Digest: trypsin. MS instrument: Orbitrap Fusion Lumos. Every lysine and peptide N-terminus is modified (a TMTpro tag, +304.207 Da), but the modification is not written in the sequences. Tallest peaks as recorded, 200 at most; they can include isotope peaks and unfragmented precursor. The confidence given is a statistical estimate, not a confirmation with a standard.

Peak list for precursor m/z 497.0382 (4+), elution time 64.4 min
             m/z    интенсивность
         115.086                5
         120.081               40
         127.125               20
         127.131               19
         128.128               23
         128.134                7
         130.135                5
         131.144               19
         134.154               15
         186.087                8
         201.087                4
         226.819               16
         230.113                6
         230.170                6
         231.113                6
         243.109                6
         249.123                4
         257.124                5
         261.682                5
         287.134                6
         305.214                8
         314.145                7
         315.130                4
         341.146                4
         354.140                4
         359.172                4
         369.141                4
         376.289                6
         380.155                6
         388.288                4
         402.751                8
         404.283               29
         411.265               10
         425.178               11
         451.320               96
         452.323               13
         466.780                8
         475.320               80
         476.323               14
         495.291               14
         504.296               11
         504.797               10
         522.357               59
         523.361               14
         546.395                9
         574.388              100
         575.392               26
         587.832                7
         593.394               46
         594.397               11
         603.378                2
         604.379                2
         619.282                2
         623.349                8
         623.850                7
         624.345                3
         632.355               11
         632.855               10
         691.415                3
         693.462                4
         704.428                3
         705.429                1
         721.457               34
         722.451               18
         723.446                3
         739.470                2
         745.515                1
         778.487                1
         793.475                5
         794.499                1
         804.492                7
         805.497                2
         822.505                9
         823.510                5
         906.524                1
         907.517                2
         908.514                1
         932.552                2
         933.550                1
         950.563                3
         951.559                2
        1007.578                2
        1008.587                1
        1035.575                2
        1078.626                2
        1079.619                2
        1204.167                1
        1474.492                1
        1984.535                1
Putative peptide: VAVFTQGANAEAAK - secure, 99%
Precursor error: -0.1 ppm
Cleavages seen: 12 of 13
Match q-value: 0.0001
Measured neutral mass: 1984.124 Da
Residues the ladder does not order: A10-E11
Assigned peaks: y1 (451.320) | y2 (522.357) | y2^2 (261.682) | y3 (593.394) | y5 (793.475) | y6 (907.517) | y8 (1035.575) | b1 (404.283) | b2 (475.320) | b3 (574.388) | b4 (721.457) | b5 (822.505) | b6 (950.563) | b7 (1007.578) | b8 (1078.626) | y4-H2O (704.428) | b5-H2O (804.492) | b6-H2O (932.552) | a1 (376.289) | a3 (546.395) | a4 (693.462) | internal QG (186.087) | internal AE (201.087) | internal TQ (230.113) | internal FT-H2O (231.113) | internal GAN (243.109) | internal FT (249.123) | internal QGA (257.124) | internal TQG (287.134) | internal GANA (314.145) | internal NAE (315.130) | imm F (120.081) | whole tag (305.214) | reporter (127.125) | reporter (127.131) | reporter (128.128) | reporter (128.134) | reporter (130.135) | reporter (131.144) | reporter (134.154) | y1 isotope (452.323) | b2 isotope (476.323) | y2 isotope (523.361) | b3 isotope (575.392) | y3 isotope (594.397) | y4-H2O isotope (705.429) | b5-H2O isotope (805.497) | b5 isotope (823.510) | y6 isotope (908.514) | b6-H2O isotope (933.550) | b6 isotope (951.559) | b7 isotope (1008.587)